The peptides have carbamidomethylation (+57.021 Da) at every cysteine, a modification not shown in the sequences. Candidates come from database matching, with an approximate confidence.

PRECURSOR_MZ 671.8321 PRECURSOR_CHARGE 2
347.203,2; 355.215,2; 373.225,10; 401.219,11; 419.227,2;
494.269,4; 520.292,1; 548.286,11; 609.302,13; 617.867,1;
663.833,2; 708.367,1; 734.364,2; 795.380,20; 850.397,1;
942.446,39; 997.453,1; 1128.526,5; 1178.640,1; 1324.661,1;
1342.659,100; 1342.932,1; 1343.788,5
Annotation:
347.203: y3+ +ATR
494.269: y4+ +F
609.302: y5+ +D
795.380: y6+ +W
942.446: y7+ +F
1128.526: y8+ +W
401.219: b2+ +K(+86.04)W
548.286: b3+ +F
734.364: b4+ +W
373.225: a2+
520.292: a3+
1342.659: precursor+
Proposed peptide: K(+86.04)WFWDFATR [fairly high]
Molecular formula: C67H87N15O15 | Calculated monoisotopic mass: 1341.6506 Da | Precursor mass error: -0.7 ppm | Cleavages seen: 6 of 8 | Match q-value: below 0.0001 | Stretches of unproven order: A7-R9

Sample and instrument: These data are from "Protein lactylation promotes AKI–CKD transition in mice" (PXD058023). This sample is of Mus musculus origin. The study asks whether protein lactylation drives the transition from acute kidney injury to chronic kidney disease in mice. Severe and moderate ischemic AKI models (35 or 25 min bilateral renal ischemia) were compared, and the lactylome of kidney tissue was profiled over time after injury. Sample details: material: kidney. Peptides were produced with trypsin as the protease. Data acquired on timsTOF Pro. Note that fragments of known charge are reported as if singly charged.